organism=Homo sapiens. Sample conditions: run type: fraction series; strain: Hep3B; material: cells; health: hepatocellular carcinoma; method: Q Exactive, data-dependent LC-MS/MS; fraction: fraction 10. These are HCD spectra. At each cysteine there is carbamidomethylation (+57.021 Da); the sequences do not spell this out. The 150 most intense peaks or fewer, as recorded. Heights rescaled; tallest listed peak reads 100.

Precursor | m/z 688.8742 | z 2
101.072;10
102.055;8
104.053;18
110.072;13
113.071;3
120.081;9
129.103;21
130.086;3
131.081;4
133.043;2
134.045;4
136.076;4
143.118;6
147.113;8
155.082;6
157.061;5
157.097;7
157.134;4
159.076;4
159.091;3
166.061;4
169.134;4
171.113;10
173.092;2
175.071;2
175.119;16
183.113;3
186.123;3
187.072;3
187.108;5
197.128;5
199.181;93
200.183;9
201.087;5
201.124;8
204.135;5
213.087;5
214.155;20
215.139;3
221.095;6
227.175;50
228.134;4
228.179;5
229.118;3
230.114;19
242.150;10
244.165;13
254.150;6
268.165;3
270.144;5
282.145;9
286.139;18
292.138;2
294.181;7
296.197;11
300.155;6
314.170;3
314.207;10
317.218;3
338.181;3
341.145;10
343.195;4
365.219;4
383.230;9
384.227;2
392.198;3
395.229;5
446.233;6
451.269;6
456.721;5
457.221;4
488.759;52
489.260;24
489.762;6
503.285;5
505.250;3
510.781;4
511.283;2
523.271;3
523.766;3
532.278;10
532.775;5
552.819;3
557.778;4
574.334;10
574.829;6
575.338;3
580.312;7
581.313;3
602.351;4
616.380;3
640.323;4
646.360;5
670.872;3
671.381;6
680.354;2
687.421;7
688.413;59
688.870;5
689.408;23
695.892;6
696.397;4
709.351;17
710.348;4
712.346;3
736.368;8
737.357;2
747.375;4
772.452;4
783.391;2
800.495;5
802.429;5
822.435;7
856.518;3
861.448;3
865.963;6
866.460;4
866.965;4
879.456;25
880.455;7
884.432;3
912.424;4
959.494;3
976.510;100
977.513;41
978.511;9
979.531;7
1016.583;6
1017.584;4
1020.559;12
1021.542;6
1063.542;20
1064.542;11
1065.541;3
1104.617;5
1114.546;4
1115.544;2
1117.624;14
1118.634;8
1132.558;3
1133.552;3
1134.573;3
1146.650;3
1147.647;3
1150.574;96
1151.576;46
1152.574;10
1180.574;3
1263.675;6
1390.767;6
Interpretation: LLSSPGLEELYR (secure, 99%)
Modifications: none
Calculated mass: 1375.7347 Da
Precursor error: -0.6 ppm
Explained intensity: 56%
Protein: Cell cycle and apoptosis regulator protein 2 (CCAR2, Q8N163)
Neutral mass: 1375.734 Da
Order not shown by the fragments: none
Peaks accounted for: 175.119 is y1, 338.181 is y2, 451.269 is y3, 580.312 is y4, 709.351 is y5, 822.435 is y6, 879.456 is y7, 976.510 is y8, 488.759 is y8^2+, 1063.542 is y9, 532.278 is y9^2+, 1150.574 is y10, 227.175 is b2, 314.207 is b3, 861.448 is y7-H2O, 523.271 is y9-H2O^2+, 523.766 is y9-NH3^2+, 1132.558 is y10-H2O, 1133.552 is y10-NH3, 296.197 is b3-H2O, 383.230 is b4-H2O, 199.181 is a2, 680.354 is prec-NH3^2+, 143.118 is int(GL-CO), 155.082 is int(PG), 157.061 is int(SS-H2O), 171.113 is int(GL), 175.071 is int(SS), 183.113 is int(LS-H2O), 201.124 is int(LS), 268.165 is int(PGL), 282.145 is int(GLE-H2O), 300.155 is int(GLE), 102.055 is imm. E, 136.076 is imm. Y, 200.183 is a2 13C, 228.179 is b2 13C, 489.260 is y8^2+ 13C, 489.762 is y8^2+ 13C2, 532.775 is y9^2+ 13C, 581.313 is y4 13C, 710.348 is y5 13C, 880.455 is y7 13C, 977.513 is y8 13C, 978.511 is y8 13C2, 1064.542 is y9 13C, 1065.541 is y9 13C2, 1151.576 is y10 13C, 1152.574 is y10 13C2